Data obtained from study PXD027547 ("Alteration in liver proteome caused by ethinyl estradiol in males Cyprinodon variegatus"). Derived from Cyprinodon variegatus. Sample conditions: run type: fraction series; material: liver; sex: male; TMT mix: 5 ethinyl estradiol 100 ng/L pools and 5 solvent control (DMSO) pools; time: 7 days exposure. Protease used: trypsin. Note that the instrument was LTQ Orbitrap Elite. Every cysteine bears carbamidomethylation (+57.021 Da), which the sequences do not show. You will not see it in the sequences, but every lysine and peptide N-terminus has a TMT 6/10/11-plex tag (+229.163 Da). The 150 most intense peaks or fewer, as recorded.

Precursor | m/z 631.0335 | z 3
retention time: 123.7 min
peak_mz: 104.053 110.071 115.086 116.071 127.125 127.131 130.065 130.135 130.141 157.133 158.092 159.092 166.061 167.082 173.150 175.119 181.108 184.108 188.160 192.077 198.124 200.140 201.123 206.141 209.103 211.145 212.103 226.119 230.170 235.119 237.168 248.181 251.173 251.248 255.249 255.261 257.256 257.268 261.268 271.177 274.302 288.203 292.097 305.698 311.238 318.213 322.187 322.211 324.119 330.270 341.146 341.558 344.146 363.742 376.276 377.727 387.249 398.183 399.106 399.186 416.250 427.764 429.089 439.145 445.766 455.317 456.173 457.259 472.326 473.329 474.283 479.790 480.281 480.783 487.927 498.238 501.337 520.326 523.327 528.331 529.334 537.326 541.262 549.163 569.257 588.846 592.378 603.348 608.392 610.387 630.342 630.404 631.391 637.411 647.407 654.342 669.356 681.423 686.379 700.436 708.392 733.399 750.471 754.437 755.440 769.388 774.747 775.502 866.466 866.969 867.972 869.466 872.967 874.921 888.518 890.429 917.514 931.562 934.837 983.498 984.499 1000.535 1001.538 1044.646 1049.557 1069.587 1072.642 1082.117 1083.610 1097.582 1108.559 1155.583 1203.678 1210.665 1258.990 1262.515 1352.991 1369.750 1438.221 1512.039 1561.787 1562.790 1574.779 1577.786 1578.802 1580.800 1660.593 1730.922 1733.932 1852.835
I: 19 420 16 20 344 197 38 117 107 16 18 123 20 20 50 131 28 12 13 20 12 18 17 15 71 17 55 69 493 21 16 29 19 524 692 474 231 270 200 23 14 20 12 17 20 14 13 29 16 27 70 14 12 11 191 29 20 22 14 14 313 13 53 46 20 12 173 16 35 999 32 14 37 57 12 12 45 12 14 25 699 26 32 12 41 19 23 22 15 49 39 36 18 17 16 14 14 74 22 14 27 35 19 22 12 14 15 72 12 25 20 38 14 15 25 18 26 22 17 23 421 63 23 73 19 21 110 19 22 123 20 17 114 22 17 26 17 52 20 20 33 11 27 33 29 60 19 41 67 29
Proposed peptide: WLPQN(+0.98)DLLAHPK
Estimated confidence: secure
Calculated monoisotopic mass: 1890.0769 Da
Bond coverage: 10 of 11
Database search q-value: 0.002
What each peak is: 110.071 (imm. H); 127.125 (tag reporter); 127.131 (tag reporter); 130.135 (tag reporter); 130.141 (tag reporter); 159.092 (imm. W); 230.170 (whole tag); 237.168 (y2^2+); 305.698 (y3^2+); 322.187 (internal-LAH); 341.146 (internal-PQN(+0.98)); 344.146 (internal-N(+0.98)DL); 376.276 (y1); 416.250 (b1); 455.317 (y2-18); 456.173 (internal-PQN(+0.98)D); 473.329 (y2); 501.337 (a2); 529.334 (b2); 569.257 (internal-PQN(+0.98)DL); 592.378 (y3-18); 610.387 (y3); 681.423 (y4); 754.437 (b4); 755.440 (b4 iso1); 869.466 (b5); 984.499 (b6); 1069.587 (a7); 1097.582 (b7); 1210.665 (b8)